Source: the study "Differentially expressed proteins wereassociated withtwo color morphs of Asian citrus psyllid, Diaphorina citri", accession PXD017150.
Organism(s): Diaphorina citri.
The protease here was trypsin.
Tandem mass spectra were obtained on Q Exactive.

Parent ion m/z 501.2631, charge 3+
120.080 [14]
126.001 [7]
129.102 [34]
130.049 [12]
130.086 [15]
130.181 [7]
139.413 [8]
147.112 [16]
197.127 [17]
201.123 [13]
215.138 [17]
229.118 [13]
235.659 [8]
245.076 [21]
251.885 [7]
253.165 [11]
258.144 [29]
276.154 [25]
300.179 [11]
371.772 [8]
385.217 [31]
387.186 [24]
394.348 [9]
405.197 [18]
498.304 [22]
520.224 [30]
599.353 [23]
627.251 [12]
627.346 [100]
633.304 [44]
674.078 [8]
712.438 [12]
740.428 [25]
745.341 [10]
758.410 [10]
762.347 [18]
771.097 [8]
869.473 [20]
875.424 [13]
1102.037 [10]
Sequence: LRDLELELDEEK
P(correct): 99%
PTMs: none; Chemical formula: C64H108N16O25; Error: +0.2 ppm; Share of listed intensity explained: 75%; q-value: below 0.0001; Source protein: Paramyosin, long form (LOC103508718, A0A3Q0IRX6); Residues: 1219-1230; Protein's organism: Diaphorina citri; Residues whose order the peaks leave open: L1-D3
Ion assignments: y_1 = 147.112, y_2 = 276.154, y_3 = 405.197, y_4 = 520.224, y_5 = 633.304, y_6 = 762.347, y_7 = 875.424, b_3 = 385.217, b_4 = 498.304, b_5 = 627.346, b_6 = 740.428, b_7 = 869.473, y_1-H2O = 129.102, y_1-NH3 = 130.086, y_2-H2O = 258.144, y_3-H2O = 387.186, b_2-NH3 = 253.165, a_5 = 599.353, a_6 = 712.438, int. DL-CO = 201.123, int. DL = 229.118, int. DE = 245.076